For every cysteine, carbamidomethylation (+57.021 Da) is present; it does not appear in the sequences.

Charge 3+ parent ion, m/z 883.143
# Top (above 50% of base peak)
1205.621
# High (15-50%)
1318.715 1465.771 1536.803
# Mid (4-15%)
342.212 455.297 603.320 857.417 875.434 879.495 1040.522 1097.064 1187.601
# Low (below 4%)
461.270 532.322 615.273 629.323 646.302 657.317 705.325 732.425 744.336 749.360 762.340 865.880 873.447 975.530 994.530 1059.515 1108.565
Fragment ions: y9+ = 1205.621 | y9++ = 603.320 | y10+ = 1318.715 | b11+ = 1187.601 | y5-NH3+ = 629.323
ID: MLQYPPSVVATAAIWILM(ox)EDKVR (0.60)

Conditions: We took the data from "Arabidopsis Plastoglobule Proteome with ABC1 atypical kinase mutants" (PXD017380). The sample under study is from Arabidopsis thaliana. Recorded for this sample: strain: Col-0; time: 2.5 weeks growth; medium: soil, 16 hour photoperiod. Peptides were generated by digestion with trypsin. MS instrument: Q Exactive.